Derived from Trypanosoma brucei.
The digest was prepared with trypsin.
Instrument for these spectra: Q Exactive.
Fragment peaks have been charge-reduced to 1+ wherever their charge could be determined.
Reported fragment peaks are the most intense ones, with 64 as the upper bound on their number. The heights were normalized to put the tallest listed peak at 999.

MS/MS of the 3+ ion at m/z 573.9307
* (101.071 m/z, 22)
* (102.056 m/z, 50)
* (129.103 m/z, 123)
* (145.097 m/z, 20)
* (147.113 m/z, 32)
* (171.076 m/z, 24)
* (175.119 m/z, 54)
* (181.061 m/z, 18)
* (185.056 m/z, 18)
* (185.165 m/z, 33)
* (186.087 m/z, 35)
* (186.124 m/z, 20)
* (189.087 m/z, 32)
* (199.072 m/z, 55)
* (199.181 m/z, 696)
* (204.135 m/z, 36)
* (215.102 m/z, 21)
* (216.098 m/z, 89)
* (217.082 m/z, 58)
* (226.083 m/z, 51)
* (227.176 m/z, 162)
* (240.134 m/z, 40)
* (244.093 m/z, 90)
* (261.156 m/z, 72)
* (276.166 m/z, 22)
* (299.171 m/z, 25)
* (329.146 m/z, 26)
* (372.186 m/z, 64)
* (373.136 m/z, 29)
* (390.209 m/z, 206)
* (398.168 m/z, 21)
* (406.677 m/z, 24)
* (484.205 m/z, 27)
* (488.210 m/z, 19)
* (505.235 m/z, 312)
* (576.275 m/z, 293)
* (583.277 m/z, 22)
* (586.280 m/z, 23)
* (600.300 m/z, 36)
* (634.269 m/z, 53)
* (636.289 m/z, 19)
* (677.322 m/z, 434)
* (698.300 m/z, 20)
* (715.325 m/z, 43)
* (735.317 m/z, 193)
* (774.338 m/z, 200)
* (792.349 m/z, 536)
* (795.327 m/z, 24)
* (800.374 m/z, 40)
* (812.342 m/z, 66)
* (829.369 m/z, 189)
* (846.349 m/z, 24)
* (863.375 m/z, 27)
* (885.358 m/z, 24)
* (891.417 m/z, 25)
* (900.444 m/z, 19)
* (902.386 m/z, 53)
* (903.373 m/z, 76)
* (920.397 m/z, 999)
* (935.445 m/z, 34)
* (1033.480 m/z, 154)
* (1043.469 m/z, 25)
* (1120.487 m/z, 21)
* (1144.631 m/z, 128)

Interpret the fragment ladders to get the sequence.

The precursor at m/z 573.9307, charge 3+, has a neutral mass of 1718.770 Da.

y fragments, read from the C-terminus, starting with one water and one proton (19.018):
y1 175.119: +156.101 = R
y2 276.166: +101.047 = T
y3 390.209: +114.043 = N
y4 505.235: +115.026 = D
y5 576.275: +71.040 = A
y6 677.322: +101.047 = T
y7 792.349: +115.027 = D
y8 891.417: +99.068 = V
y10 1120.487: +229.070 = a gap, perhaps D + N
Last y ion to whole peptide (MH+): 599.29 = unidentified residues

The b-ion series, read from the N-terminus, with a start of 1.007 (one proton):
b2 244.093: +243.086 = a gap, perhaps D + Q, or E + N, or G + W
b3 373.136: +129.043 = E
b5 600.300: +227.164 = a gap, perhaps K + V
b6 715.325: +115.025 = D
b7 829.369: +114.044 = N
b9 1043.469: +214.100 = a gap, perhaps D + V

Putting the steps together: <243.086>E<227.164>DNVDTADNTR. This is not a full sequence.

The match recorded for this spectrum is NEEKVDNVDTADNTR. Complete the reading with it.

243.086 = NE (calculated 243.086)
227.164 = KV (calculated 227.163)
The peptide's calculated mass is 1718.771 Da.

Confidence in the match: 99%
Annotated peaks:
m/z 792.349: y7
m/z 677.322: y6
m/z 505.235: y4
m/z 576.275: y5
m/z 390.209: y3
m/z 774.338: y7-H2O
m/z 829.369: b7
m/z 244.093: b2
m/z 216.098: a2
m/z 812.342: b7-NH3
m/z 217.082: internal DT
m/z 199.072: internal DT-H2O
m/z 175.119: y1
m/z 226.083: b2-H2O
m/z 102.056: immonium E
m/z 715.325: b6
m/z 600.300: b5
m/z 189.087: internal DT-CO
m/z 373.136: b3
m/z 484.205: b4-NH3
m/z 329.146: internal VDN
m/z 1043.469: b9
m/z 891.417: y8
m/z 406.677: b7-NH3(2+)
m/z 583.277: b5-NH3
m/z 276.166: y2
m/z 215.102: internal VD
m/z 1120.487: y10
m/z 698.300: b6-NH3
m/z 488.210: y4-NH3